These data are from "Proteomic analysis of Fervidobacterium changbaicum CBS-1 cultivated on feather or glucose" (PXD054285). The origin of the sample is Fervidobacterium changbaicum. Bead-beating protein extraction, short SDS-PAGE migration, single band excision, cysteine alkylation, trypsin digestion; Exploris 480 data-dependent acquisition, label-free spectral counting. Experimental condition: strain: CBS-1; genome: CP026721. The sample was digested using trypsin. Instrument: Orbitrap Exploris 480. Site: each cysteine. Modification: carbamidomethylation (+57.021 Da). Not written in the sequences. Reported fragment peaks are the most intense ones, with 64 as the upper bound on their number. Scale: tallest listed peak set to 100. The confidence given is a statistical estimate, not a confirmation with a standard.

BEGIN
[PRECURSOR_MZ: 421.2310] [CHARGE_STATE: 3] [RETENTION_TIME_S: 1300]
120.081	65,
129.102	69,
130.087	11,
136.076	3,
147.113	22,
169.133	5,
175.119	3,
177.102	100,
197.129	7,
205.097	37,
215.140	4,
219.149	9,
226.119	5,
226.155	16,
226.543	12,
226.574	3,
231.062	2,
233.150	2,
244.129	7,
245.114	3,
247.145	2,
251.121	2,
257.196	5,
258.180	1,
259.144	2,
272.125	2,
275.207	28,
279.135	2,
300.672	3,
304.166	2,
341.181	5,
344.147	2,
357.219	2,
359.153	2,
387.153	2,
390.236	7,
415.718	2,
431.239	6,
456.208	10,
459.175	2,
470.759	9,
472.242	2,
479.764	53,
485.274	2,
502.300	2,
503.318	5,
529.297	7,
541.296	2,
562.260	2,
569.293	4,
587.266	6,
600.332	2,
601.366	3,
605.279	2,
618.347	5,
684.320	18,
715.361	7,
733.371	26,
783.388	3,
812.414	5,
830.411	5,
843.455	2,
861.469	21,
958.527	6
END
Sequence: GFVPKDDIDKK, 99%
Mods: none
Formula: C57H92N14O18
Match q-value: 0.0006
Source protein: Peptide ABC transporter ATP-binding protein (CBS1_10015, A0ABX5QU85)
Protein positions: 123-133
Protein's organism: Fervidobacterium changbaicum
Observed mass: 1260.671 Da
Stretches of unproven order: G1-F2
Assignments: imm F 120.08 | y1-H2O 129.10 | y1-NH3 130.09 | y1 147.11 | int VP-CO 169.13 | a2 177.10 | int VP 197.13 | b2 205.10 | int FV-CO 219.15 | int PK 226.16 | int DD 231.06 | int KD 244.13 | int FV 247.15 | y2-H2O 257.20 | y2-NH3 258.18 | y2 275.21 | y5-H2O++ 300.67 | b3 304.17 | int PKD 341.18 | int DDI 344.15 | y3 390.24 | y7++ 431.24 | int PKDD 456.21 | int DDID 459.18 | y8-H2O++ 470.76 | int KDDI 472.24 | y8++ 479.76 | y4 503.32 | y9++ 529.30 | int PKDDI 569.29 | y5-H2O 600.33 | y5 618.35 | int PKDDID 684.32 | y6-H2O 715.36 | y6 733.37 | y7-H2O 843.46 | y7 861.47 | y8 958.53